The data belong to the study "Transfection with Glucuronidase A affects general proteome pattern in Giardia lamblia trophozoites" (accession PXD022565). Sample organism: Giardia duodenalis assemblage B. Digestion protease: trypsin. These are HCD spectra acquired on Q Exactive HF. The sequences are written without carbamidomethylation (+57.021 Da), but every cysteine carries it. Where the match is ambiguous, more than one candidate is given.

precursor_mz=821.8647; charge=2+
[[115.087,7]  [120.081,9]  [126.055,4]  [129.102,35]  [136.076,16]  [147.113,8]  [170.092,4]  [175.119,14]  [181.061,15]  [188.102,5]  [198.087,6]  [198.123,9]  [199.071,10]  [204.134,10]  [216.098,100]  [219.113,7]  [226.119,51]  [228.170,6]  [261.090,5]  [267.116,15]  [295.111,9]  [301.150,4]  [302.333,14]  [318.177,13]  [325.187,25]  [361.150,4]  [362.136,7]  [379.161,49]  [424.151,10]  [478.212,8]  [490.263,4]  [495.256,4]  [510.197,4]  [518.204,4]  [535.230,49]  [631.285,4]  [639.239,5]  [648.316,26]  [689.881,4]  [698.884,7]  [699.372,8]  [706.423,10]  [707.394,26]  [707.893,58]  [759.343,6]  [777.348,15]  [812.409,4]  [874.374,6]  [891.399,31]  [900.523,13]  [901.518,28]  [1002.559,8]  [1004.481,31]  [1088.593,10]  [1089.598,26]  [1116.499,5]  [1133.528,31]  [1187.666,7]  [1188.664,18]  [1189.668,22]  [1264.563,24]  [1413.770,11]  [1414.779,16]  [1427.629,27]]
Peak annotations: 216.10 = b2+; 535.23 = y5+; 379.16 = b3+; 129.10 = y1-H2O+; 1133.53 = y10+; 1004.48 = y9+; 891.40 = y8+; 1427.63 = y12+; 648.32 = y6+; 1264.56 = y11+; 136.08 = imm Y; 777.35 = y7+; 267.12 = int YM-CO; 318.18 = y3+; 199.07 = b2-NH3+; 424.15 = int YME; 204.13 = y2+; 295.11 = int YM; 478.21 = y4+; 147.11 = y1+; 362.14 = b3-NH3+; 759.34 = y7-H2O+; 198.09 = b2-H2O+; 874.37 = y8-NH3+; 261.09 = int ME; 188.10 = a2+; 639.24 = b5+; 1116.50 = y10-NH3+; 518.20 = y5-NH3+; 510.20 = b4+; 301.15 = y3-NH3+; 361.15 = b3-H2O+; 631.29 = y6-NH3+
Sequence: SQYMELNELGCNGK (prob. 0.99)
Modified residues: only the fixed ones
Formula: C67H107N19O25S2
Calculated monoisotopic mass: 1641.7127 Da
Error: +1.3 ppm
Intensity explained: 56%
Bond coverage: 12 of 13
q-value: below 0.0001
Precursor neutral mass: 1641.715 Da